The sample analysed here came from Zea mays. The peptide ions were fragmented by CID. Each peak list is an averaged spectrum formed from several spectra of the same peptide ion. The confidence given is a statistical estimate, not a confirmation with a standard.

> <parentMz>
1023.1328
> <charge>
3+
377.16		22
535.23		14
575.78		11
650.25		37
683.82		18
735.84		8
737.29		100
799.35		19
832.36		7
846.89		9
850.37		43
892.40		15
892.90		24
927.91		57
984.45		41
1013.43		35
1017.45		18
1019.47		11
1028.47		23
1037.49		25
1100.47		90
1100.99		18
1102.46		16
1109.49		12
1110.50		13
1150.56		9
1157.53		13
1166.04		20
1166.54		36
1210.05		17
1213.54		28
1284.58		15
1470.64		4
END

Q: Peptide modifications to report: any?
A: Yes, it is modified: carbamidomethylation on C14 and deamidation on N25.

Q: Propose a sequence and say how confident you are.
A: LIHSNDEEVLTDAC(cam)WALSYLSDGTN(deam)DK [99%]

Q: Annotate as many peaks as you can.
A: 377.16 y(3), 535.23 y(5), 575.78 b(10)++, 650.25 y(6), 683.82 b(12)++, 735.84 y(13)++, 737.29 y(7), 799.35 b(14)++, 832.36 y(8)-H2O, 850.37 y(8), 892.40 b(15)++, 892.90 b(15)++ iso1, 927.91 b(16)++, 984.45 b(17)++, 1013.43 y(9), 1017.45 precursor-NH3+++, 1019.47 b(9)-H2O, 1037.49 b(9), 1100.47 y(10), 1100.99 b(19)-NH3++, 1109.49 b(19)++, 1150.56 b(10), 1157.53 b(20)-NH3++, 1166.04 b(20)++, 1166.54 b(20)++ iso1, 1213.54 y(11), 1284.58 y(12), 1470.64 y(13)

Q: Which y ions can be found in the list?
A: y3, y5, y6, y7, y8, y9, y10, y11, y12 and y13.